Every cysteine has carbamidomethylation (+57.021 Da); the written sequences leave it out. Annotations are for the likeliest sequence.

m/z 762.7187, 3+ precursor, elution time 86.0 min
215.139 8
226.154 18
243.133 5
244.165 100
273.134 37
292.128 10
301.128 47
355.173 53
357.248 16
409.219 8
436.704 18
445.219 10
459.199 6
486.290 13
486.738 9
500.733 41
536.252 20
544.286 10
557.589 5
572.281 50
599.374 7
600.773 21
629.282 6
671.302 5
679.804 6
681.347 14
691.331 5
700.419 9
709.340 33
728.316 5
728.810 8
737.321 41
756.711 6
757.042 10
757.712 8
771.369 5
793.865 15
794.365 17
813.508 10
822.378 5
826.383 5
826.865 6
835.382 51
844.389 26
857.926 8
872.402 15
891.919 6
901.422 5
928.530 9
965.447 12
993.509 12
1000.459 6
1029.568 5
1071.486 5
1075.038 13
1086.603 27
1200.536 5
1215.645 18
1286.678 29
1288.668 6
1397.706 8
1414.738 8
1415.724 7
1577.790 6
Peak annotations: 244.165 = y2 | 355.173 = b6^2 | 835.382 = b15-18^2 | 572.281 = b5 | 301.128 = b2 | 500.733 = b8^2 | 737.321 = b13^2 | 273.134 = a2 | 709.340 = b6 | 1286.678 = y12 | 1086.603 = y10 | 844.389 = b15^2 | 600.773 = b10^2 | 536.252 = b9^2 | 226.154 = y2-18 | 1215.645 = y11 | 436.704 = b7^2 | 794.365 = b14^2 iso1 | 357.248 = y3 | 872.402 = b7 | 793.865 = b14^2 | 681.347 = a6 | 1075.038 = y19^2 | 486.290 = y4 | 993.509 = y18^2 | 965.447 = b17^2 | 544.286 = a5 | 292.128 = internal YQ | 757.042 = prec-17^3 | 813.508 = y7 | 928.530 = y8 | 700.419 = y6 | 409.219 = internal SALH | 857.926 = y15^2 | 1414.738 = y13 | 1397.706 = y13-17 | 215.139 = internal LT | 728.810 = b13-17^2 | 599.374 = y5 | 679.804 = b12^2 | 629.282 = b11^2 | 891.919 = b16-18^2 | 1577.790 = y14 | 459.199 = b4 | 756.711 = prec-18^3 | 1000.459 = b8 | 1200.536 = b10 | 1071.486 = b9 | 728.316 = b13-18^2 | 243.133 = internal IE | 691.331 = b6-18
Peptide candidates: {"HYSALHYQAEGTDLTIELPK": "99%"}
Modified residues: none
Molecular formula: C103H156N26O33
Precursor mass error: +0.6 ppm
Matched intensity: 92%
Bonds covered: 17 of 19
Taxon: Bacillus atrophaeus
Order not fixed by the main ion series: S3-A4, P19-K20

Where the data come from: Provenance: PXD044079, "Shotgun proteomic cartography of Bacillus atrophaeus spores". The sample derives from Bacillus atrophaeus ATCC 9372. Sample details: strain: ATCC 9372; material: spores; extract: SDS-PAGE single band, trypsin digest. The protein sample was treated with trypsin for digestion. For these measurements the instrument was Q Exactive HF.